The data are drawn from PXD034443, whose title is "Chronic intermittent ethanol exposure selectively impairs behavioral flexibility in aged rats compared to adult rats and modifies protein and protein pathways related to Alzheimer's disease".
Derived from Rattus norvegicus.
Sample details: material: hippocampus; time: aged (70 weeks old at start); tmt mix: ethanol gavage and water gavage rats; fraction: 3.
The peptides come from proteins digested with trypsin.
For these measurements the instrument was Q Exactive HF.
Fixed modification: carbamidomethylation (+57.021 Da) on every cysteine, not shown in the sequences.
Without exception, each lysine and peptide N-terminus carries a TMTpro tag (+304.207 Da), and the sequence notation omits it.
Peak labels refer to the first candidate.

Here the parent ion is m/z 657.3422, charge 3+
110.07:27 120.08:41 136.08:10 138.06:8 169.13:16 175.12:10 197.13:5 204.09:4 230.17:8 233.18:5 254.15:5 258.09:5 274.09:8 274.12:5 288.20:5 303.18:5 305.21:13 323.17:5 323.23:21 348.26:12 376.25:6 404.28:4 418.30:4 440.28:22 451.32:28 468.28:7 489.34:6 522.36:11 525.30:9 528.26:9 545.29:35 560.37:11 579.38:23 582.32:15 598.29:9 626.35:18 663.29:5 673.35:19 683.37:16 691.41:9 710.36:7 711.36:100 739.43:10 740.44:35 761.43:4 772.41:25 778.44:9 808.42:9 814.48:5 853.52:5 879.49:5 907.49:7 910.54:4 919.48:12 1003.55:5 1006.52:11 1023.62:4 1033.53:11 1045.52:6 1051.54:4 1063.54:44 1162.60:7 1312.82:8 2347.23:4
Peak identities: 175.12 -> y1 | 288.20 -> y2 | 545.29 -> y4 | 673.35 -> y5 | 772.41 -> y6 | 919.48 -> y7 | 1006.52 -> y8 | 1063.54 -> y9 | 1162.60 -> y10 | 468.28 -> b1 | 525.30 -> b2 | 582.32 -> b3 | 711.36 -> b4 | 808.42 -> b5 | 907.49 -> b6 | 1051.54 -> b8 | 528.26 -> y4-NH3 | 1045.52 -> y9-H2O | 1033.53 -> b8-H2O | 440.28 -> a1 | 683.37 -> a4 | 879.49 -> a6 | 169.13 -> int. PV-CO | 197.13 -> int. PV | 254.15 -> int. PVG | 258.09 -> int. PC | 120.08 -> F immonium | 136.08 -> Y immonium | 305.21 -> tag ion
Best match: YGGEPVGSFVQPCLR - 99%
Modifications: only the fixed ones
Error: -0.2 ppm
Explained intensity: 58%